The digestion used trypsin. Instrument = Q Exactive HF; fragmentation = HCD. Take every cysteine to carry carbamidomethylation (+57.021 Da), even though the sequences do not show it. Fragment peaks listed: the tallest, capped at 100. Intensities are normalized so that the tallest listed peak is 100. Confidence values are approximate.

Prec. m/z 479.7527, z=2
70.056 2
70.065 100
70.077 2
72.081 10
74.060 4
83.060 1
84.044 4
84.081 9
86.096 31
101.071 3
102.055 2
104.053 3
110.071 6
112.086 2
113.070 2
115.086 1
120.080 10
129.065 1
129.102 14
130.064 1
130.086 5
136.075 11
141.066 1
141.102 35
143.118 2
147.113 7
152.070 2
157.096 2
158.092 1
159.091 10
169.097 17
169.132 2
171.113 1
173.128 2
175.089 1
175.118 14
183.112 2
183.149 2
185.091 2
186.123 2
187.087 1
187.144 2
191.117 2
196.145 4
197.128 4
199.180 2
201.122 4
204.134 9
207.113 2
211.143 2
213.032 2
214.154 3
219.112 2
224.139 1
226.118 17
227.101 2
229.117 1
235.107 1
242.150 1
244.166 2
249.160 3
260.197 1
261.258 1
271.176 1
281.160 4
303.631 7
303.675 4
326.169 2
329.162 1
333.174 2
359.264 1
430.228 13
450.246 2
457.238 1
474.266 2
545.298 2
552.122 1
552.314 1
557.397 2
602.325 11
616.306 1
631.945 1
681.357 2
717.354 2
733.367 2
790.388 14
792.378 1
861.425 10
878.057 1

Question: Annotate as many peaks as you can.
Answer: imm(P) at 70.065, imm(L/I) at 86.096, y1-H2O+ at 129.102, y4+ at 430.228, imm(W) at 159.091, imm(K-NH3) at 84.081, y2+ at 204.134, y1+ at 147.113, y1-NH3+ at 130.086, imm(T) at 74.060, imm(E-H2O) at 84.044, a2+ at 214.154, a1+ at 101.071, imm(E) at 102.055, y6+ at 717.354, b3-NH3+ at 326.169, y2-H2O+ at 186.123, y3+ at 333.174, b2-H2O+ at 224.139, b2+ at 242.150, y5+ at 616.306

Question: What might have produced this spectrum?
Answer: QLTWPEGK
Probability: 0.99
Other contenders: none in contention